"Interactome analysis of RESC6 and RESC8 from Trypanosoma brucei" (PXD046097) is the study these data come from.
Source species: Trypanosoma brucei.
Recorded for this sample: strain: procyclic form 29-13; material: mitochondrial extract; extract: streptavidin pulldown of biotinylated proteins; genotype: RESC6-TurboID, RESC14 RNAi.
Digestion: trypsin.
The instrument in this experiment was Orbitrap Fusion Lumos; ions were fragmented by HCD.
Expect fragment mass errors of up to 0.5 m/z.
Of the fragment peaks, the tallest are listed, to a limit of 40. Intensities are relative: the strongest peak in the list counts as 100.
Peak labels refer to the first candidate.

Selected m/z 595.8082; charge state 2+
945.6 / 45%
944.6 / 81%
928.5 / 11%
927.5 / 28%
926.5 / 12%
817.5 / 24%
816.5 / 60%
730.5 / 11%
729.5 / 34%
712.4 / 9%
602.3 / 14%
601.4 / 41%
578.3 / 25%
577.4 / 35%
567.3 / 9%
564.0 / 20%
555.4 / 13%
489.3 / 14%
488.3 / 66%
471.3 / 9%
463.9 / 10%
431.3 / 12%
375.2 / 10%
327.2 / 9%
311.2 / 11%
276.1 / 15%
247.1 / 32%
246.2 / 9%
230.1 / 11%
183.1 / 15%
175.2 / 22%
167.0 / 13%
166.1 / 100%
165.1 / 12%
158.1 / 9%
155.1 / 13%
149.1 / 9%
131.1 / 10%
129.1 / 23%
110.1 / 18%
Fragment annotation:
  175.2 y1
  246.2 y2
  431.3 y4
  488.3 y5
  601.4 y6
  729.5 y7
  816.5 y8
  944.6 y9
  247.1 b2
  375.2 b3
  158.1 y1-NH3
  471.3 y5-NH3
  712.4 y7-NH3
  926.5 y9-H2O
  927.5 b9-H2O or y9-NH3
  489.3 y5 13C
  602.3 y6 13C
  730.5 y7 13C
  817.5 y8 13C
Leading candidate: VM[+15.9949]QSQLGANAR [probable]
Formula: C47H83N17O17S | Calculated mass: 1189.5874 Da | Mass error: +12.2 ppm | Intensity explained: 54% | Cleavages seen: 8 of 10 | Protein's organism: Trypanosoma brucei | Order not shown by the fragments: V1-M2, A8-N9